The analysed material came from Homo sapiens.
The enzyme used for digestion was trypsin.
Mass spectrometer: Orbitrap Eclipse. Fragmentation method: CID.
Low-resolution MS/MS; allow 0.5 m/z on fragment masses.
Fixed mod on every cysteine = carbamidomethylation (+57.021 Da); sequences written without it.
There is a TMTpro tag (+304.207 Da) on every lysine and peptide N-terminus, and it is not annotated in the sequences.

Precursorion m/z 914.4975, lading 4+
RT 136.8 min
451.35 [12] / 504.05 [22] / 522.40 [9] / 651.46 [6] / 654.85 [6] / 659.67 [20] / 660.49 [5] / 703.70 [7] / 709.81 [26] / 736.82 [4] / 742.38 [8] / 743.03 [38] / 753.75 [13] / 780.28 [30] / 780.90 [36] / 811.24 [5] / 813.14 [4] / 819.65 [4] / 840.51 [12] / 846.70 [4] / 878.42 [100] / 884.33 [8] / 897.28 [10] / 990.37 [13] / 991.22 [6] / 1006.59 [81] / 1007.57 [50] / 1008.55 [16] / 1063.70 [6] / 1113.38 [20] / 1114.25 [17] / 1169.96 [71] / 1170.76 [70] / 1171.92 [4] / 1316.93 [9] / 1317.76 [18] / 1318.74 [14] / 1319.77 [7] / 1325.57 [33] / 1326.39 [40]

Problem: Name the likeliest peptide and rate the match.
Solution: VATPVDWKDGDSVM(ox)VLPTIPEEEAK 99%

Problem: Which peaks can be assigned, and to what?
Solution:
* 451.35 = y1
* 504.05 = y6++
* 522.40 = y2
* 651.46 = y3
* 659.67 = y9++
* 753.75 = b8++
* 811.24 = b9++
* 897.28 = b11++
* 990.37 = b13++
* 1006.59 = y6
* 1007.57 = y6 M+1
* 1063.70 = b14++
* 1113.38 = b15++
* 1169.96 = b16++
* 1317.76 = y9
* 1318.74 = y9 M+1
* 1325.57 = b19++